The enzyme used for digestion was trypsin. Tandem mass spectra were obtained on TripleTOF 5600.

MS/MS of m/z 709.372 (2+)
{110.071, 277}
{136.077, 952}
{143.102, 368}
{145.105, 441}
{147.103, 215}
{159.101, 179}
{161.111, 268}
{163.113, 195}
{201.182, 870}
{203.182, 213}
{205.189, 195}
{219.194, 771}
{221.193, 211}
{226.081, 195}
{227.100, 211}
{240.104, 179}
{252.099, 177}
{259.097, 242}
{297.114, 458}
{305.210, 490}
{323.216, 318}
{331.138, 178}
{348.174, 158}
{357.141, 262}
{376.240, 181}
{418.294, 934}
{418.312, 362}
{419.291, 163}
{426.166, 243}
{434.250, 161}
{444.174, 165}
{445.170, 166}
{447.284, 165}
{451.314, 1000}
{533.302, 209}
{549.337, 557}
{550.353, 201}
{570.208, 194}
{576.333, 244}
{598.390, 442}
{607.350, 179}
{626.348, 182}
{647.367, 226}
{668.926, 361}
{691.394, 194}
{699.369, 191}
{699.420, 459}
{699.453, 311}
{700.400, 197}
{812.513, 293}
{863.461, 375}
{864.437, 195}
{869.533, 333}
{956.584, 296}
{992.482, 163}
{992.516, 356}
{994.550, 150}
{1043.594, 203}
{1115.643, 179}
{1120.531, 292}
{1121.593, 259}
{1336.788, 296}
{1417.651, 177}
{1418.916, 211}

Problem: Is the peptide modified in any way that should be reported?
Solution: Yes. The peptide carries the following: acetylation on the N-terminus and an iTRAQ 8-plex tag on K11.

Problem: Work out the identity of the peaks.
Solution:
- 451.314: y1 +K[iTRAQ8plex]
- 812.513: y4 +LTF
- 869.533: y5 +G
- 1043.594: y7 +SS
- 357.141: b4-H2O
- 305.210: tag ion

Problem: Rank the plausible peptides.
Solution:
1. [Acetyl]-ASSSSSGLTFK[iTRAQ8plex], probability 0.99

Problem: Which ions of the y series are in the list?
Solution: y1, y4, y5 and y7.

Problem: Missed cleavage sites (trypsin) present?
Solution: None were missed.

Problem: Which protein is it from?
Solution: COP9 signalosome complex subunit 6 (Ahy_A05g021721, A0A444XBF1), residues 2 to 12.

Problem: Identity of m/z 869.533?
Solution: At m/z 869.533: y5, corresponding to the last 5 residues (GLTFK), charge 1+.